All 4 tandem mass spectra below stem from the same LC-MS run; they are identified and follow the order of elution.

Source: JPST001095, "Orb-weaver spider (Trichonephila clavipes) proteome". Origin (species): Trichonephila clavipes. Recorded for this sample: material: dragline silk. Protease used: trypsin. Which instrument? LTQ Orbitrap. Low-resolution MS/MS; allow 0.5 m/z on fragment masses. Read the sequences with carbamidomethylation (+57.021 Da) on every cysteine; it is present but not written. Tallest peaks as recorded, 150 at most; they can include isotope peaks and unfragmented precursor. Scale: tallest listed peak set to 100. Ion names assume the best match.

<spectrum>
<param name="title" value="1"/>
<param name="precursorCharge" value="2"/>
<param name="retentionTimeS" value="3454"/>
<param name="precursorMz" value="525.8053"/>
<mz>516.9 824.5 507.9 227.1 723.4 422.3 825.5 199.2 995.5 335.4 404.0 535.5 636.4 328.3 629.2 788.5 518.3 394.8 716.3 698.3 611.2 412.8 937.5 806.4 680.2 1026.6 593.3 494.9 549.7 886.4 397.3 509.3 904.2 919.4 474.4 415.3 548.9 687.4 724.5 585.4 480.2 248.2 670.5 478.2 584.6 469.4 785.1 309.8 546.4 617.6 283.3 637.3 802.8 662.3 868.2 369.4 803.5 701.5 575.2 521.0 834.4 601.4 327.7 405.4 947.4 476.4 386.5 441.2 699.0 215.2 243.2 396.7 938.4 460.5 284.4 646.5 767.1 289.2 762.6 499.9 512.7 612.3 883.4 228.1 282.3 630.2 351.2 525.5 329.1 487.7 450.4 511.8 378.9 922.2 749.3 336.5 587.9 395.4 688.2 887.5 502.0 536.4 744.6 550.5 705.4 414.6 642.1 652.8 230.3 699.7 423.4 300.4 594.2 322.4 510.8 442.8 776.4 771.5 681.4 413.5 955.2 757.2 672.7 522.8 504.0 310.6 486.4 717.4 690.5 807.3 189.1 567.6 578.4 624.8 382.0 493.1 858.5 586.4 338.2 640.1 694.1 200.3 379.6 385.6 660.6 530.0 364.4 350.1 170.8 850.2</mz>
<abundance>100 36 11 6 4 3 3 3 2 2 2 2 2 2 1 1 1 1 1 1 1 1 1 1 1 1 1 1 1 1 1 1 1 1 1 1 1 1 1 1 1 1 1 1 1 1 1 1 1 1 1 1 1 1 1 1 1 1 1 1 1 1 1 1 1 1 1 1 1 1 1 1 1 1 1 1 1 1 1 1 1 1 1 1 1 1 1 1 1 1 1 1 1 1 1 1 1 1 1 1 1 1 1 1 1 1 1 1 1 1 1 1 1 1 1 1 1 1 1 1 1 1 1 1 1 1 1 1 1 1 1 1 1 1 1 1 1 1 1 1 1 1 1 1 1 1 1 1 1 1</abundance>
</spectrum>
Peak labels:
y3: 335.4
y4: 422.3
y7: 723.4
y8: 824.5
b2: 227.1
a2: 199.2
prec-H2O(2+): 516.9
y4+i: 423.4
y7+i: 724.5
y8+i: 825.5
What it could be: {"LLTSTISSTK": "secure, 99%"}

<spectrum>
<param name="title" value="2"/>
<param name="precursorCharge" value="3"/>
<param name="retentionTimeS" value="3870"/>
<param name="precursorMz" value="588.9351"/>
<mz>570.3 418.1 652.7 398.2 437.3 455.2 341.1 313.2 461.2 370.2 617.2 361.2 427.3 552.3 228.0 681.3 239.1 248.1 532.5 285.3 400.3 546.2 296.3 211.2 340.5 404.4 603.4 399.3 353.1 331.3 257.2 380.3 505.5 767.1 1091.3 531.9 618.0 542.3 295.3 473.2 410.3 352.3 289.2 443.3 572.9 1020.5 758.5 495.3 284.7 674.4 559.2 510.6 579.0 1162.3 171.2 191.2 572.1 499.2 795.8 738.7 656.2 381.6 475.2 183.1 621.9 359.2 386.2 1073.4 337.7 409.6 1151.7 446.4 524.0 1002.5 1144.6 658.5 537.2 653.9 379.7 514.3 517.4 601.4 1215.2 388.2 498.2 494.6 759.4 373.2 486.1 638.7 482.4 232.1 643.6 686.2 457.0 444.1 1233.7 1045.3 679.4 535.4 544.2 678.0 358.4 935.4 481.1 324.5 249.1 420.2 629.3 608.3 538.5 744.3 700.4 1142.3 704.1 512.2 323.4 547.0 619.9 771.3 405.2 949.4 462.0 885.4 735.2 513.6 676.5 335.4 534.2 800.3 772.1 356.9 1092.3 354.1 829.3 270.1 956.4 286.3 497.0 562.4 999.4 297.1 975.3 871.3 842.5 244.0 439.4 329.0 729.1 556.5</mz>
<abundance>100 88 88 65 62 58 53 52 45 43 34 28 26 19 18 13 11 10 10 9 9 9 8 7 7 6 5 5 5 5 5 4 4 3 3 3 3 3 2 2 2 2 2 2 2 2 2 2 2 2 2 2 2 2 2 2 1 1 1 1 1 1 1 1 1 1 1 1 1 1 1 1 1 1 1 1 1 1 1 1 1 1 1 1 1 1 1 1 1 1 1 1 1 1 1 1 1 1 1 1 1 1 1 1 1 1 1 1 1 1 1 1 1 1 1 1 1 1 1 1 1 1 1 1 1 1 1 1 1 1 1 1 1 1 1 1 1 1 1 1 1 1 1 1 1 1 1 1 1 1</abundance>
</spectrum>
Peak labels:
y3: 289.2
y4: 404.4
y5: 461.2
y6: 532.5
y7: 603.4
b6: 505.5
b14: 1091.3
b14(2+): 546.2
b16(2+): 617.2
b17(2+): 652.7
b18(2+): 681.3
y5-H2O: 443.3
b15-H2O(2+): 572.9
y4+i: 405.2
b14+i: 1092.3
What it could be: {"GGYGGLGGGSDAAAAAAGDGGR": "probable, 90%"}

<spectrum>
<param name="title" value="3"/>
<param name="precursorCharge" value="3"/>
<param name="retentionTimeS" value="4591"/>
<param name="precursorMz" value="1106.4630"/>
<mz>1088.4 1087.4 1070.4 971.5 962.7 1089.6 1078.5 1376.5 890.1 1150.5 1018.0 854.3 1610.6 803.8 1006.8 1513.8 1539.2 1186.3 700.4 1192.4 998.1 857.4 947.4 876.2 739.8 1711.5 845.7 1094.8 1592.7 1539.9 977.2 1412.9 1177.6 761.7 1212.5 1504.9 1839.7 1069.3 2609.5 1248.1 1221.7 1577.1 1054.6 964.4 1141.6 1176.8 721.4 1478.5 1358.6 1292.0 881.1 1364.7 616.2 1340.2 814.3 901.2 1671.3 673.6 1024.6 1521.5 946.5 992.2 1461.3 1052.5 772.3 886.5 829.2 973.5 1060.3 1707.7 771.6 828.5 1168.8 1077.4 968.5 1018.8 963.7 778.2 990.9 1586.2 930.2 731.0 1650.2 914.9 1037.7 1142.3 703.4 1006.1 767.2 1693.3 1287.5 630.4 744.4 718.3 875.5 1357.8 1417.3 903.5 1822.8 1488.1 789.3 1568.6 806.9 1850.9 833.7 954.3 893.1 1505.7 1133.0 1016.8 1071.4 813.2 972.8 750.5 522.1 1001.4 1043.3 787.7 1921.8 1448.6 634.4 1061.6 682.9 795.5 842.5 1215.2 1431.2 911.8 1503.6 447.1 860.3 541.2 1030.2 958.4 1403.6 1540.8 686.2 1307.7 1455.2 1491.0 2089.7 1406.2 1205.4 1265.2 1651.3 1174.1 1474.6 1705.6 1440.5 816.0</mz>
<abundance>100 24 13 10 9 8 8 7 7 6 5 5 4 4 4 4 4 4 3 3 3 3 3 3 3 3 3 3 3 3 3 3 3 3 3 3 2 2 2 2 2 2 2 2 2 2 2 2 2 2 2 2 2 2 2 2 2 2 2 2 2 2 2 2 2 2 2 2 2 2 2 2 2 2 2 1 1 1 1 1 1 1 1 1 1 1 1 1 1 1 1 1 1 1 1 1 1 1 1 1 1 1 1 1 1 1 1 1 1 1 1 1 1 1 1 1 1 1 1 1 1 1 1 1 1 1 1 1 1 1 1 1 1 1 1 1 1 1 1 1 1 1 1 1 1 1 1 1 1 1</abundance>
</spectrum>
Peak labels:
y7: 721.4
y9: 964.4
y10: 1078.5
y13: 1364.7
y14: 1478.5
y14(2+): 739.8
y15(2+): 803.8
y16(2+): 854.3
y17(2+): 890.1
y18(2+): 971.5
y19(2+): 1006.8
y22(2+): 1150.5
y23(2+): 1186.3
y24(2+): 1221.7
b9: 876.2
b15: 1376.5
b17: 1610.6
b18: 1711.5
b19: 1839.7
b20(2+): 977.2
y6-H2O: 616.2
y22-H2O(2+): 1141.6
y24-H2O(2+): 1212.5
y25-H2O(2+): 1248.1
b12-H2O: 1087.4
b12-NH3: 1088.4
b15-H2O: 1358.6
b32-H2O(2+): 1577.1
y18-H2O(2+) or y18-NH3(2+): 962.7
What it could be: {"MDGGDQNSAAASSLAYATQNGDNNQDSDDLGSK": "secure, 99%"}

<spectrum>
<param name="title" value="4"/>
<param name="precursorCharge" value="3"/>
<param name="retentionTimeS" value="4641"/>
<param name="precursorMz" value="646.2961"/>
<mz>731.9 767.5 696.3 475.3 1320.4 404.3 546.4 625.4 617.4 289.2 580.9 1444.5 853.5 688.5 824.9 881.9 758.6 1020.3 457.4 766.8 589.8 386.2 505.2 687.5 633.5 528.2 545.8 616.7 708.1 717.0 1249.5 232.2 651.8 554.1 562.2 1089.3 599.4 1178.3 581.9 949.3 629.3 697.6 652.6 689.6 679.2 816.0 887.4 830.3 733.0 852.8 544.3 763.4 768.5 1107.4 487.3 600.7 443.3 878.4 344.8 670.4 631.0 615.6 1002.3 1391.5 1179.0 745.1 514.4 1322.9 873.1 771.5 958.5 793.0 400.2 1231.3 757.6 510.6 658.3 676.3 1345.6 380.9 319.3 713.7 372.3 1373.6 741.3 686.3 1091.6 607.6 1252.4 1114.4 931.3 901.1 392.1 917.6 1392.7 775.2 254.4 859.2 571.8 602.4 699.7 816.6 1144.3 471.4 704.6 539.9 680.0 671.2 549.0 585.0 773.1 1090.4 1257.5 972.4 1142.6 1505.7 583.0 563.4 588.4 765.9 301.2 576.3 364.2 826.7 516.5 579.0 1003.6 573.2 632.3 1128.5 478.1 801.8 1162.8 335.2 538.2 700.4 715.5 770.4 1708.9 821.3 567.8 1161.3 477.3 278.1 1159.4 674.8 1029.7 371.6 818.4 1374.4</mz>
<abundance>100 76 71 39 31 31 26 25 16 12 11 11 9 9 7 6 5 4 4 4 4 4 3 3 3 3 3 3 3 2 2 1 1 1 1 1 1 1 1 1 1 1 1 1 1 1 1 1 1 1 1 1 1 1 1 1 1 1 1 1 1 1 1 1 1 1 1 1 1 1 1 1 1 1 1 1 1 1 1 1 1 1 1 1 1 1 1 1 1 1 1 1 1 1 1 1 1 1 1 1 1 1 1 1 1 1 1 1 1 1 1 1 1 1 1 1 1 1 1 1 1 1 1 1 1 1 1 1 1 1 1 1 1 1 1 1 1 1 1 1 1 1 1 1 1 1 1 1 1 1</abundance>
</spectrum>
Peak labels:
y3: 289.2
y4: 404.3
y7: 633.5
y17(2+): 688.5
b12(2+): 475.3
b13: 1020.3
b14(2+): 546.4
b16(2+): 617.4
b20(2+): 767.5
b21(2+): 824.9
b22(2+): 853.5
b23(2+): 881.9
y4-H2O: 386.2
What it could be: {"GGYGGLGGGSDAAAAAAGATDGGR": "probable, 90%"}